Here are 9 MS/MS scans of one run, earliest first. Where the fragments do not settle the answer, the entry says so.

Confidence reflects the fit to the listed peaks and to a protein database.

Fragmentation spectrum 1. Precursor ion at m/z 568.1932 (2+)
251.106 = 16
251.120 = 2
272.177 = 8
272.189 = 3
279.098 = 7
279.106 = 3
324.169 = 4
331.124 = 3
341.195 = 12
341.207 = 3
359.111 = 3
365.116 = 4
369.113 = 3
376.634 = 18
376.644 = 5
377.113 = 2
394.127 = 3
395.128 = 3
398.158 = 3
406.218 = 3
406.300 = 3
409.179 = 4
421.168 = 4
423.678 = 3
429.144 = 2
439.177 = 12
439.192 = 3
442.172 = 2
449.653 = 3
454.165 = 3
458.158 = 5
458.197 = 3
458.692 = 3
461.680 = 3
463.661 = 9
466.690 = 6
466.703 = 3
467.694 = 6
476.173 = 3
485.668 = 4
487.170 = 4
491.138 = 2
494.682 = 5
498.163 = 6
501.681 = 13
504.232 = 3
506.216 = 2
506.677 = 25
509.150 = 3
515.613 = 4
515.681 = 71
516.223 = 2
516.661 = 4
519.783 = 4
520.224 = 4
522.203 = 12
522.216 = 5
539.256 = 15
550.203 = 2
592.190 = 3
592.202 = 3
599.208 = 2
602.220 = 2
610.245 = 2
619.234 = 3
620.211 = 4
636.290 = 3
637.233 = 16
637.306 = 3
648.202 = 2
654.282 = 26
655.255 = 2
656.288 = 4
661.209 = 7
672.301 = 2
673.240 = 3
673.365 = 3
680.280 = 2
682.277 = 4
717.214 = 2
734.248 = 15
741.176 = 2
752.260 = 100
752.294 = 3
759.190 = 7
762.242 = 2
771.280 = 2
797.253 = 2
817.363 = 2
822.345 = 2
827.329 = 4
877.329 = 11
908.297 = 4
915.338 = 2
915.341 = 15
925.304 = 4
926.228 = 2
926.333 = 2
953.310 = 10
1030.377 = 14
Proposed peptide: none found

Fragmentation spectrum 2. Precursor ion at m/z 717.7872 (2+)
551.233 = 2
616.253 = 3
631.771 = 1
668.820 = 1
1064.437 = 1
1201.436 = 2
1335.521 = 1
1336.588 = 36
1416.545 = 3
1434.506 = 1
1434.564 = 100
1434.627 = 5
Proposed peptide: unidentified

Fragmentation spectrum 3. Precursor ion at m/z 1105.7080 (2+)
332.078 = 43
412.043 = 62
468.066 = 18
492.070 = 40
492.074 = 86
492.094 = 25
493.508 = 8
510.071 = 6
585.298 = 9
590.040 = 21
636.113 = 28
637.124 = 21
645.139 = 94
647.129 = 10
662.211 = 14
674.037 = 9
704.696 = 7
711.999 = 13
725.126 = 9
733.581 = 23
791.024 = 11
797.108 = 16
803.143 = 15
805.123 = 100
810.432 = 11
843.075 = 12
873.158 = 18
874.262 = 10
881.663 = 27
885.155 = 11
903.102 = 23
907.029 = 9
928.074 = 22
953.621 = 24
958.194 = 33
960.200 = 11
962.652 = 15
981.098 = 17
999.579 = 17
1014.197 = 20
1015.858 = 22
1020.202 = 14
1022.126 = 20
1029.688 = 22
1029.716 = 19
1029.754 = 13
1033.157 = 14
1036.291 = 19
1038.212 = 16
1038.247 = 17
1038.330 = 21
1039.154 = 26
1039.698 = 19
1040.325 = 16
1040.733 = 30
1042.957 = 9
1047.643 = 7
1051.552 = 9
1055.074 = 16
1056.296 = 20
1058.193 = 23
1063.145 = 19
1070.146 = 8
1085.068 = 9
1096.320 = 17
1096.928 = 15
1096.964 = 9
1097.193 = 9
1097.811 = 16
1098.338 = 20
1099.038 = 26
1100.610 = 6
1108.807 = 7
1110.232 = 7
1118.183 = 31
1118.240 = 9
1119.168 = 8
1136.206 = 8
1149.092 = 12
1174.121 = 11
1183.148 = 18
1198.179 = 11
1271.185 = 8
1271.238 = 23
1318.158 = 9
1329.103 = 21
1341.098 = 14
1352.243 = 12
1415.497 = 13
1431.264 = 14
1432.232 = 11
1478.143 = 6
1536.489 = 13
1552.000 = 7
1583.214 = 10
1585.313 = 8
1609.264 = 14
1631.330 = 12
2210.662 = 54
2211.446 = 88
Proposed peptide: no confident match

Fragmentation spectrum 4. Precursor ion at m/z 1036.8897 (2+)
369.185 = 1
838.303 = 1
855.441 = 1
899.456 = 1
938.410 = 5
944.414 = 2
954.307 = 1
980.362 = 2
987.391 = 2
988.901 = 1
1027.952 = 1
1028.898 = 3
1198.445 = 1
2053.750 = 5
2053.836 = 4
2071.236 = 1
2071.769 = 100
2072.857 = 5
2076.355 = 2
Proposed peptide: unidentified

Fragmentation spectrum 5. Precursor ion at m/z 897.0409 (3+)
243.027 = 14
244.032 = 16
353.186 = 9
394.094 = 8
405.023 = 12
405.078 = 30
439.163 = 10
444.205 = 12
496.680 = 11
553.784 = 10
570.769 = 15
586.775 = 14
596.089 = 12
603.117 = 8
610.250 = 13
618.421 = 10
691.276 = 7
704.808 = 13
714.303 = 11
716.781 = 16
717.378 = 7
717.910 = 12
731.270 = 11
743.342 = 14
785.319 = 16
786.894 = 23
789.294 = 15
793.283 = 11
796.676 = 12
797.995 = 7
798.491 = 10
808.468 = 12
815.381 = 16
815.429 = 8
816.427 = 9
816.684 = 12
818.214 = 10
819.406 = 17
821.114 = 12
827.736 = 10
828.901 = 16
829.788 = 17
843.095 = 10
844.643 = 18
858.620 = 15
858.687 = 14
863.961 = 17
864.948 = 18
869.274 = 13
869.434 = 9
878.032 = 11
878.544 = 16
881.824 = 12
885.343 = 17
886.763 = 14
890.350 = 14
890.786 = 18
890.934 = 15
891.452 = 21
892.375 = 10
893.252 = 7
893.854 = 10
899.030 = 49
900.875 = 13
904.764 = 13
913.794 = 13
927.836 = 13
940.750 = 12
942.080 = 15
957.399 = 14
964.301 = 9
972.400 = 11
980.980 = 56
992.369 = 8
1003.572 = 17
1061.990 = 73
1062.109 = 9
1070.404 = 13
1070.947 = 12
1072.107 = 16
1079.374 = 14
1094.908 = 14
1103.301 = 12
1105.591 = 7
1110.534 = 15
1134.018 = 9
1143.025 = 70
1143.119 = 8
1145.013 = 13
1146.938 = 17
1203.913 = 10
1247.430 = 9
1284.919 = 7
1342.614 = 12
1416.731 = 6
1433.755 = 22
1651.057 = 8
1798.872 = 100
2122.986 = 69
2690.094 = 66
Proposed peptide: unknown

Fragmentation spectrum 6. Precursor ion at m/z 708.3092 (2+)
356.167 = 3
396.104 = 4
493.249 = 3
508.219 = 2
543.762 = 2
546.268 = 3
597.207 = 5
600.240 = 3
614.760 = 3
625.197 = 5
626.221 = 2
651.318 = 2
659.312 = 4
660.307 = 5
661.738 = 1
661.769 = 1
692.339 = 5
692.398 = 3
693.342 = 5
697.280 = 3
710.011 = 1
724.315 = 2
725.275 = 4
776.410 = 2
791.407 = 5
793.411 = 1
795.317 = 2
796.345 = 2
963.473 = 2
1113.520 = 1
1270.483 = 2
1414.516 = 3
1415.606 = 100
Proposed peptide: KSASRSSSATNC(+57.02)C(+57.02)
ID confidence: uncertain
Peaks accounted for: precursor 1415.606, y5 625.197, b8 791.407, b10 963.473, y12-NH3 1270.483

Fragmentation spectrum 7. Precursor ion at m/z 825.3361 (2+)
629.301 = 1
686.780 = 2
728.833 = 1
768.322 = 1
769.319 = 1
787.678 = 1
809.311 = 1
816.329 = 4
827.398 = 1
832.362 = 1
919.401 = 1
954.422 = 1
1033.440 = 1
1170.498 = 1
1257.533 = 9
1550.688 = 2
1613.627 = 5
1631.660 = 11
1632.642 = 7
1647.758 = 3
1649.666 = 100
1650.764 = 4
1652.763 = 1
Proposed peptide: unknown

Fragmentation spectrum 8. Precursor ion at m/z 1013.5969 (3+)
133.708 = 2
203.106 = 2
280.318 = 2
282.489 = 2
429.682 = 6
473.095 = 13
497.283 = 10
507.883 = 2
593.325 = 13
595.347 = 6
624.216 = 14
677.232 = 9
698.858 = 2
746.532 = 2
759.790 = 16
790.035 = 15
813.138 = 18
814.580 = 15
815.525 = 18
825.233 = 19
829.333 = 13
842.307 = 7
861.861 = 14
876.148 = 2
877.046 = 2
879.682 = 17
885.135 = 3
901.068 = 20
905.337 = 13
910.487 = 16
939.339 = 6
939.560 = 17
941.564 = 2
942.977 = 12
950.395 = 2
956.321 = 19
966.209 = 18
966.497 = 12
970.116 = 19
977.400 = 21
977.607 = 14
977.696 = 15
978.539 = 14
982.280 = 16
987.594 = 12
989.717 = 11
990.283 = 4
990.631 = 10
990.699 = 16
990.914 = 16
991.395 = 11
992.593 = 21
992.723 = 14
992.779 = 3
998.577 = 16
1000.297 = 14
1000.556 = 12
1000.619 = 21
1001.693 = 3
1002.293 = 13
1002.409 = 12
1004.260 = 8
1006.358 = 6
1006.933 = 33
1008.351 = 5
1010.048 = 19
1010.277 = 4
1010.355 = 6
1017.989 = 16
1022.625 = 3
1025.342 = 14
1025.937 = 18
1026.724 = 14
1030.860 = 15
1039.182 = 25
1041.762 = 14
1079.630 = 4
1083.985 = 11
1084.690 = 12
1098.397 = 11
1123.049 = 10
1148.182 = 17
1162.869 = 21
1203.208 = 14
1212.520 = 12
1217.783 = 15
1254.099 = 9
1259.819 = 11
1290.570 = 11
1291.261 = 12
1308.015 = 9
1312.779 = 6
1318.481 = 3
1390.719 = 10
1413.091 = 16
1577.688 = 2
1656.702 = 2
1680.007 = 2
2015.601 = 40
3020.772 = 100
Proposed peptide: no reliable match

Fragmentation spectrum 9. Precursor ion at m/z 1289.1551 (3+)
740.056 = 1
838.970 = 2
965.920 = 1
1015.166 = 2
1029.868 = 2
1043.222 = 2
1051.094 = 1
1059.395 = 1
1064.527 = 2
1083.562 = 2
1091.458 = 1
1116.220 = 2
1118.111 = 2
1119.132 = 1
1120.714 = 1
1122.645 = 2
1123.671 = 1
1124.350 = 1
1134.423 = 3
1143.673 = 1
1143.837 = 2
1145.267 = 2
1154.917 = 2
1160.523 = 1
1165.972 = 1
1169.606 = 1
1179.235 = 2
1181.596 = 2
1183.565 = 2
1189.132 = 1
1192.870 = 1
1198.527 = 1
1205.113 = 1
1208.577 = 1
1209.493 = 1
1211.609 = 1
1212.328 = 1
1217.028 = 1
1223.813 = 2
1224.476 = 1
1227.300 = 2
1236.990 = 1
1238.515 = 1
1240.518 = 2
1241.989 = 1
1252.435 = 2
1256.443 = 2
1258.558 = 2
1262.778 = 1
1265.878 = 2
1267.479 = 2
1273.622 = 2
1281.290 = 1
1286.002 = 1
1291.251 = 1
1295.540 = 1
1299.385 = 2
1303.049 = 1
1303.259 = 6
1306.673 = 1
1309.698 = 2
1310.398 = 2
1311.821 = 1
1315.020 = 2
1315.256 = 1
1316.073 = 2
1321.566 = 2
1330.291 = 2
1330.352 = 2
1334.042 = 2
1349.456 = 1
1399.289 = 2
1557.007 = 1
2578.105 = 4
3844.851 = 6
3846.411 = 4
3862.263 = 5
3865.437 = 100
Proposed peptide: no peptide assigned

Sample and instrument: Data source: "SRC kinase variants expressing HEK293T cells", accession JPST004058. The analysed material came from Homo sapiens. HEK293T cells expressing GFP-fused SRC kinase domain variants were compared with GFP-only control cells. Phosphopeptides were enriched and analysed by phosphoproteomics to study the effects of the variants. Conditions of this sample: strain: HEK293T; material: cell lysate; extract: TiO2 phosphopeptide enrichment. Enzymatic digestion was performed using trypsin.